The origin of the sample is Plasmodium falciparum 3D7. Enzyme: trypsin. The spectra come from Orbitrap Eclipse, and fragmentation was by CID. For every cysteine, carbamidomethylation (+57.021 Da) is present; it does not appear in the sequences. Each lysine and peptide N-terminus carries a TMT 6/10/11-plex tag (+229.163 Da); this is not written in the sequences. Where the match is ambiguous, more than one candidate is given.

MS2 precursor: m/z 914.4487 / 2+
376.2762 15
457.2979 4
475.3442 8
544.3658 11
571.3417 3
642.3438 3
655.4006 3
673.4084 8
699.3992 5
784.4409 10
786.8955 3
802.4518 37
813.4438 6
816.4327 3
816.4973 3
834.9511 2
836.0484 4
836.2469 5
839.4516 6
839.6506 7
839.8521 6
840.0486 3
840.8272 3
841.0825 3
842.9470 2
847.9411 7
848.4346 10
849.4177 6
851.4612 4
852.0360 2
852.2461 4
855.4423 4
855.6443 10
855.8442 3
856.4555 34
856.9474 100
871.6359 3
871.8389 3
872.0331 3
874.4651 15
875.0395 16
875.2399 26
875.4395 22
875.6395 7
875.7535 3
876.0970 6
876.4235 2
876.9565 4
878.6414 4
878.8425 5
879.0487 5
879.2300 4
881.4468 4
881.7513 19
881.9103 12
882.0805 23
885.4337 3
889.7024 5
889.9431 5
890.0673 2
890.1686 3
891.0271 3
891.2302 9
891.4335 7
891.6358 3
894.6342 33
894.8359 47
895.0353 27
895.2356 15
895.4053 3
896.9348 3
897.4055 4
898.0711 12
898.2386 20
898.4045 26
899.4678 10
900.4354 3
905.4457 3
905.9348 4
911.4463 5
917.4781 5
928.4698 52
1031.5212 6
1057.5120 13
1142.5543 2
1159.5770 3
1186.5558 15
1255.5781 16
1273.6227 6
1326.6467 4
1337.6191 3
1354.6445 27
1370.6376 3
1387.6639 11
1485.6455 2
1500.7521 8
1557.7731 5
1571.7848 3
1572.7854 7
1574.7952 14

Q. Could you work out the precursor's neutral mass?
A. It is 1826.883 Da, since (m/z − 1.00728) × 2 gives that value.

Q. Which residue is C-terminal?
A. Lysine, written K.

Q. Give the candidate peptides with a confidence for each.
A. LNNQNDEES[+79.9663]VK, near certain

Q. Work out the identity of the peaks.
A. 376.2762 [y1], 457.2979 [b2], 475.3442 [y2], 544.3658 [y3-H3PO4], 571.3417 [b3], 642.3438 [y3], 673.4084 [y4-H3PO4], 699.3992 [b4], 802.4518 [y5-H3PO4], 813.4438 [b5], 900.4354 [y5], 905.4457 [precursor-H2O++], 905.9348 [precursor-NH3++], 911.4463 [b6-NH3], 917.4781 [y6-H3PO4], 928.4698 [b6], 1031.5212 [y7-H3PO4], 1057.5120 [b7], 1159.5770 [y8-H3PO4], 1186.5558 [b8], 1255.5781 [b9-H3PO4], 1273.6227 [y9-H3PO4], 1354.6445 [b10-H3PO4], 1387.6639 [y10-H3PO4], 1485.6455 [y10]

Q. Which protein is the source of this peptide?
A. Basal complex transmembrane protein 2 (PF3D7_0704100, C0H4K4), residues 2597 to 2607.

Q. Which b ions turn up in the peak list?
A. b2, b3, b4, b5, b6, b7 and b8.

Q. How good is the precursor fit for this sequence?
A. That is an error of +0.6 ppm, since the calculated m/z is 914.4481.

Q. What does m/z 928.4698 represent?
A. It is b6 at m/z 928.4698: the first 6 residues (LNNQND), charge 1+.